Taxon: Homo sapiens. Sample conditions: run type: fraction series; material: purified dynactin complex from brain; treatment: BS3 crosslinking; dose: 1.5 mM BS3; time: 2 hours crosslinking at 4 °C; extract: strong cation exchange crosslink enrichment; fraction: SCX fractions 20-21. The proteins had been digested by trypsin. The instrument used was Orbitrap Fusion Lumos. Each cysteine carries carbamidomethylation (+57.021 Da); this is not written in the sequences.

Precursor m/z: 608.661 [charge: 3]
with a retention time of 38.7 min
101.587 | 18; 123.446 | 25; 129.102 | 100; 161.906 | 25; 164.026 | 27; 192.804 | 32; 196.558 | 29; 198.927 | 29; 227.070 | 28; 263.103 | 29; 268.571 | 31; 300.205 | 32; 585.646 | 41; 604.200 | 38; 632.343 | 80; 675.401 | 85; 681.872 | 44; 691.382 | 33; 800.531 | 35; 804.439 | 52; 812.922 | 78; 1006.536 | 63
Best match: AKFDVSGLTTEQMLRK [90%]
Mods: none; Chemical formula: C79H134N22O25S; Monoisotopic mass: 1822.9611 Da; Backbone bonds with an ion: 6 of 15; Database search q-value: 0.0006; Protein match: Exopolyphosphatase PRUNE1 (PRUNE1, Q86TP1); Position in protein: 221-236; Taxon: Homo sapiens; Residues the ladder does not order: A1-K2, F3-D4, S6-L8, Q12-K16
Ions assigned:
ion	m/z
y1-H2O	129.102
internal-FD	263.103
y11++	632.343
y5	675.401
y12++	681.872
y6	804.439
y14++	812.922
y8	1006.536